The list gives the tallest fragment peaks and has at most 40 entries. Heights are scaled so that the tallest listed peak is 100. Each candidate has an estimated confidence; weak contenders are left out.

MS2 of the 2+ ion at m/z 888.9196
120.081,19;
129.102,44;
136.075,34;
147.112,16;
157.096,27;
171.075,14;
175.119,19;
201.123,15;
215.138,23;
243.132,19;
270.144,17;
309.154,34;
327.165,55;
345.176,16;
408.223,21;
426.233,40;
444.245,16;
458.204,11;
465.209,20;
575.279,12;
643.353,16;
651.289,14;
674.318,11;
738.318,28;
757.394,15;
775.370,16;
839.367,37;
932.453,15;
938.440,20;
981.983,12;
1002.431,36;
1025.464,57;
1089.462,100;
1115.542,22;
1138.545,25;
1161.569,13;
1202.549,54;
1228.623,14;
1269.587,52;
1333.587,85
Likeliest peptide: GVSTVMISYTSWNGM[+15.9949]K (secure, 99%)
Modified residues: oxidation on M15
Molecular formula: C77H121N19O25S2
Precursor mass error: +1.4 ppm
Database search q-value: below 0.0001
Neutral mass: 1775.825 Da
Fragment annotation: 129.10 -> a2, 136.08 -> Imm-Y, 147.11 -> y1, 157.10 -> b2, 201.12 -> TV internal, 327.17 -> b4-H2O, 345.18 -> b4, 426.23 -> b5-H2O, 444.25 -> b5, 465.21 -> y4, 575.28 -> b6, 651.29 -> y5, 674.32 -> y6-CH4SO, 738.32 -> y6, 757.39 -> b8-H2O, 775.37 -> y7-CH4SO, 839.37 -> y7, 1002.43 -> y8, 1025.46 -> y9-CH4SO, 1089.46 -> y9, 1138.55 -> y10-CH4SO, 1202.55 -> y10, 1269.59 -> y11-CH4SO, 1333.59 -> y11

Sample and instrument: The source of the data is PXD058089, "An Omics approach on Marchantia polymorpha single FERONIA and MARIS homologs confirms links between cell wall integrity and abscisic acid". The biological source of the sample is Marchantia polymorpha. Recorded for this sample: run type: fraction series; material: thallus with rhizoids; pooled conditions: Tak-1, Tak-2, Mpfer-1, Mpmri-1; extract: strong cation exchange fractionation; fraction: SCX fraction 8. The proteins underwent trypsin digestion. The peptide ions were fragmented by HCD; the mass spectrometer was Q Exactive Plus.